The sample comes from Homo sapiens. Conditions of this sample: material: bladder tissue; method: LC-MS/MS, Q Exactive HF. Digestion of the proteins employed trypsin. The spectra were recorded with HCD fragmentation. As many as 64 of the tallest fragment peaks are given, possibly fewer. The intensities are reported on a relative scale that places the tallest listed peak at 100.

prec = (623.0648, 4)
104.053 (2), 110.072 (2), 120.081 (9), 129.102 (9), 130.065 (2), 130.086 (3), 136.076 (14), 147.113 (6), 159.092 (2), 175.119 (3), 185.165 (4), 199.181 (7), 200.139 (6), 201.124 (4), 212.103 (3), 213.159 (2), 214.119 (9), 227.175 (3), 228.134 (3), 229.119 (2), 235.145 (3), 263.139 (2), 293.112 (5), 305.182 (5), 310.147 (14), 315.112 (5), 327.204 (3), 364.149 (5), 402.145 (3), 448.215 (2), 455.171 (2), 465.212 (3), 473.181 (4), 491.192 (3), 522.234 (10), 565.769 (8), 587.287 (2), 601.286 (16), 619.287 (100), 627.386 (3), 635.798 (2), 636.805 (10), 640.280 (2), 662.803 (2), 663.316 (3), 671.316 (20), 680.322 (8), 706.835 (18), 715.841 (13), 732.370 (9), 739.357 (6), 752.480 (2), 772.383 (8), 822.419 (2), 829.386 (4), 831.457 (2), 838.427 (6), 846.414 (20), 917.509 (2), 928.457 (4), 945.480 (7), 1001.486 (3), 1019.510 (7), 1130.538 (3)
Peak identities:
147.113	y1
305.182	y3
465.212	y4
522.234	y5
619.287	y6
310.147	y6++
732.370	y7
846.414	y8
945.480	y9
739.357	b6
838.427	b7
1001.486	b8
1130.538	b9
565.769	b9++
601.286	b10++
636.805	b11++
680.322	b12++
715.841	b13++
772.383	b14++
129.102	y1-H2O
130.086	y1-NH3
200.139	y2-H2O
201.124	y2-NH3
829.386	y8-NH3
928.457	y9-NH3
671.316	b12-H2O++
706.835	b13-H2O++
185.165	IV-CO internal
213.159	IV internal
214.119	VN internal
228.134	NL internal
235.145	VY-CO internal
263.139	VY internal
293.112	YE internal
315.112	PGC[Carbamidomethyl] internal
327.204	IVN internal
364.149	YEA internal
402.145	PGC[Carbamidomethyl]S internal
473.181	PGC[Carbamidomethyl]SA internal
104.053	imm(M)
110.072	imm(H)
136.076	imm(Y)
ID: NKHEMVVYEAASAIVNLPGC[Carbamidomethyl]SAK picked at isotope +1
Probability: 0.90
Modifications: carbamidomethylation on C20; Calculated monoisotopic mass: 2487.2250 Da; Protein match: Coatomer subunit gamma-1 (COPG1, Q9Y678); Protein positions: 261-283; Observed mass: 2488.230 Da (M+1 peak); Stretches of unproven order: N1-V6, S21-A22